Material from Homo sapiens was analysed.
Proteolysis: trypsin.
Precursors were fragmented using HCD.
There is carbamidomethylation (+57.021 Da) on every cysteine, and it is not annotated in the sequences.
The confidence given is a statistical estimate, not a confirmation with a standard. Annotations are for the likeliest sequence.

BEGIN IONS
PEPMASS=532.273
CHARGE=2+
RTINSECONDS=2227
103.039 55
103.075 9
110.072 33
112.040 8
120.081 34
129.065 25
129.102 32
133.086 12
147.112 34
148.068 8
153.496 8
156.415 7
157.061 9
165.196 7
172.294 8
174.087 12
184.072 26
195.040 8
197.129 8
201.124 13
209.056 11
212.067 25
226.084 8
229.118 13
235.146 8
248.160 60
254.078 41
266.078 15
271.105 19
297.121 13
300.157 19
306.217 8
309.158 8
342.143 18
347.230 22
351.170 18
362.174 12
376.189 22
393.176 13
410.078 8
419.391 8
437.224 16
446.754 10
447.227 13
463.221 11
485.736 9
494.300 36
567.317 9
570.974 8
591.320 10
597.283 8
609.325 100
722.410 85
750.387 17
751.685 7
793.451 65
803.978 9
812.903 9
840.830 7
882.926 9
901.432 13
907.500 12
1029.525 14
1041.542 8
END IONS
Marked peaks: 147.112 y1, 248.160 y2, 347.230 y3, 494.300 y4, 609.325 y5, 722.410 y6, 793.451 y7, 907.500 y8, 157.061 b1, 271.105 b2, 342.143 b3, 129.102 y1-H2O, 591.320 y5-H2O, 254.078 b2-NH3, 129.065 a1, 201.124 int. VT, 229.118 int. LD, 300.157 int. ALD, 362.174 int. DFV, 376.189 int. LDF, 447.227 int. ALDF, 463.221 int. DFVT, 120.081 immonium F
Peptide call: [Acetyl]-NNALDFVTK
P(correct): 99%
Calculated mass: 1062.5346 Da
Matched intensity: 58%
Bonds covered: 8 of 8
Protein: Apolipoprotein B-100 (APOB, P04114)
Protein positions: 3213-3221
Observed mass: 1062.531 Da
Stretches of unproven order: none